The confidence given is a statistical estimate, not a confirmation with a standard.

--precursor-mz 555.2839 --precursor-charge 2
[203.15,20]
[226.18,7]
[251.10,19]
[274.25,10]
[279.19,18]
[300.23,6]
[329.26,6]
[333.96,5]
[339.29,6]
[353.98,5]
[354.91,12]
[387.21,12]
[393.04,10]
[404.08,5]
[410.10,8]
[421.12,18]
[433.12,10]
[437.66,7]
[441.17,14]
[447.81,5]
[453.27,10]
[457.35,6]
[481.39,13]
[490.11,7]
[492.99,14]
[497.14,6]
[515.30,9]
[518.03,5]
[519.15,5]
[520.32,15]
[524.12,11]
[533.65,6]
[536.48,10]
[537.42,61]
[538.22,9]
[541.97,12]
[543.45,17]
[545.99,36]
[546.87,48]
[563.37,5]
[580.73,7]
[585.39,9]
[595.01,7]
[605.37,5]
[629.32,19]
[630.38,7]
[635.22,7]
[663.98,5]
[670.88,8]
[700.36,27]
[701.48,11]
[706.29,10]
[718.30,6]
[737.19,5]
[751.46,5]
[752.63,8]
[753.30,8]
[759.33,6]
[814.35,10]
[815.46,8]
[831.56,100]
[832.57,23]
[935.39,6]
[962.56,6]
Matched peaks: 274.25 is y2 +VR, 387.21 is y3 +L, 515.30 is y5 +GA, 629.32 is y6 +N, 700.36 is y7 +A, 831.56 is y8 +M, 962.56 is y9 +M, 279.19 is b2 +FM, 410.10 is b3 +M, 481.39 is b4 +A, 935.39 is b9, 635.22 is b6-NH3, 706.29 is b7-NH3, 251.10 is a2, 453.27 is a4, 545.99 is p-H2O²⁺, 630.38 is y6 M+1, 701.48 is y7 M+1, 832.57 is y8 M+1
Best hit: FMMANGALVR, confident, 99%
Modified residues: none | Elemental formula: C48H80N14O12S2 | Monoisotopic mass: 1108.5522 Da | Precursor error: +1.0 ppm | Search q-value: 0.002 | From protein: Guanosine nucleotide diphosphate dissociation inhibitor (KP509_05G086400, A0A8T2UNJ2) | Precursor neutral mass: 1108.553 Da | Order taken from the database: G6-A7

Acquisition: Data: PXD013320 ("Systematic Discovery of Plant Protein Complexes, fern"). The material is from Ceratopteris richardii. Conditions of this sample: run type: fraction series; material: frond extract; extract: native extract, size exclusion chromatography. Protein cleavage by trypsin. The mass spectrometer used for acquisition was Orbitrap Fusion. Fragment masses are of low resolution, good to about 0.5 m/z.